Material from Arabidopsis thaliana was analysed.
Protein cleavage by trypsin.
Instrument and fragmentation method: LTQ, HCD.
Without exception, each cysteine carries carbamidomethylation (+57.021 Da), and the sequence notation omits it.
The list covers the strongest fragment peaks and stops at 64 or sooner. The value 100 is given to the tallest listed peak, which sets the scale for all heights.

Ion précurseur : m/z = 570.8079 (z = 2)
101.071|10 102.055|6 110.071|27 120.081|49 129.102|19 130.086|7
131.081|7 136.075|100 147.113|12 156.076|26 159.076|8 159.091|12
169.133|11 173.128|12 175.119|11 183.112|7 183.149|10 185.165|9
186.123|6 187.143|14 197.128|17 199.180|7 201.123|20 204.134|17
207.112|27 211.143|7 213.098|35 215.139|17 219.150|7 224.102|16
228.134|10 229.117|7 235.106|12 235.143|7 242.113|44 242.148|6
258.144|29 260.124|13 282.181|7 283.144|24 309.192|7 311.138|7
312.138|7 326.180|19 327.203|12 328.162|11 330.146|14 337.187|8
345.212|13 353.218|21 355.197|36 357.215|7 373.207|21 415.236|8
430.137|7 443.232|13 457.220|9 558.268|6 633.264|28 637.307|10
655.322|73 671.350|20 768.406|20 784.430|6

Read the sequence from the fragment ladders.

Precursor m/z 570.8079 at 2+ works out to 1139.601 Da neutral mass.

Reading from the C-terminal end, the y series starts at water plus a proton (19.018):
y1 156.076: +137.058 = H
y2 213.098: +57.022 = G
y3 326.180: +113.082 = L/I
y4 457.220: +131.040 = M
y5 558.268: +101.048 = T
y6 655.322: +97.054 = P
y7 768.406: +113.084 = L/I
From the end of the y ladder to the whole peptide (MH+): 372.20 = unidentified residues

b series, N-terminal residue first, counted from a proton (1.007):
b2 159.076: +158.069 = a gap that fits A + S, or G + T (order open)
b3 260.124: +101.048 = T
b4 373.207: +113.083 = L/I

These singly charged ions give only part of the sequence: {158.069}TLLPTMLGH. Leu and Ile weigh the same, so both are written L.

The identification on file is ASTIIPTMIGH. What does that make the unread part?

158.069 = AS (calculated 158.069)
Its calculated mass is 1139.601 Da, and the precursor gives 1139.601.

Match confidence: 0.99
Peak annotations:
| m/z | ion |
|---|---|
| 110.071 | immonium H |
| 131.081 | a2 |
| 156.076 | y1 |
| 159.076 | b2 |
| 213.098 | y2 |
| 242.113 | b3-H2O |
| 260.124 | b3 |
| 312.138 | internal PTM-H2O |
| 326.180 | y3 |
| 328.162 | y6^2 |
| 330.146 | internal PTM |
| 345.212 | a4 |
| 355.197 | b4-H2O |
| 373.207 | b4 |
| 443.232 | internal IPTM |
| 457.220 | y4 |
| 558.268 | y5 |
| 637.307 | y6-H2O |
| 655.322 | y6 |
| 768.406 | y7 |